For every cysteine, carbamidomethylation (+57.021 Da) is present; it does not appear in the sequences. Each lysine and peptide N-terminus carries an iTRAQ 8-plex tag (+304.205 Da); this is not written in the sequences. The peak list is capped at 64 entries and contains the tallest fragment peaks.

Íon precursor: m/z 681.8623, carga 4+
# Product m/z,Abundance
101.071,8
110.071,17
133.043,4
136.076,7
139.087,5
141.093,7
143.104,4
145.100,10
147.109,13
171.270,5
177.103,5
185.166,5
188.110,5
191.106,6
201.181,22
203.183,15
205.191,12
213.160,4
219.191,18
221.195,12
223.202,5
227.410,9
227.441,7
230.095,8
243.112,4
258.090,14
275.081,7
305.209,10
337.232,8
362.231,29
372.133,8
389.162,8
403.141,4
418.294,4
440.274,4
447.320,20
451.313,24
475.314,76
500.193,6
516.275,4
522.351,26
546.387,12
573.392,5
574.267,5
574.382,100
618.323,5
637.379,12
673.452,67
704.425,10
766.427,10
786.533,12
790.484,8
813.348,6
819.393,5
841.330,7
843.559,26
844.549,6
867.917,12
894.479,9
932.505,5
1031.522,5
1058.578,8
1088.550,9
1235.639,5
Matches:
#1 GLVVLGFPCNQFGHQEN[+0.9840]AK | 99%
Monoisotopic mass: 2723.4315 Da
Mass error: -4.2 ppm
Backbone bonds with an ion: 16 of 18
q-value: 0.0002
Observed mass: 2723.420 Da
Explained peaks:
- imm Q, 101.071
- imm H, 110.071
- imm C(cam), 133.043
- internal-LV, 213.160
- internal-PC-CO, 230.095
- internal-PC, 258.090
- internal-CN, 275.081
- cleaved tag, 305.209
- b1, 362.231
- internal-PCN, 372.133
- a2, 447.320
- y1, 451.313
- b2, 475.314
- internal-PCNQ, 500.193
- y6^2, 516.275
- y2, 522.351
- a3, 546.387
- b3, 574.382
- y8^2, 618.323
- y3, 637.379
- b4, 673.452
- y4, 766.427
- b5, 786.533
- y11^2, 819.393
- b6, 843.559
- y12^2, 867.917
- y5, 894.479
- y6, 1031.522
- y7, 1088.550
- y8, 1235.639

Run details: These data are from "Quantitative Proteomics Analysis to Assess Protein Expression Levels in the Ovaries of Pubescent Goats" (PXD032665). This one is from Capra hircus. Conditions of this sample: strain: Anhui white goat; material: ovary; itraq mix: prepubertal and pubertal ovaries. Proteins were digested with trypsin. Instrument | Q Exactive HF.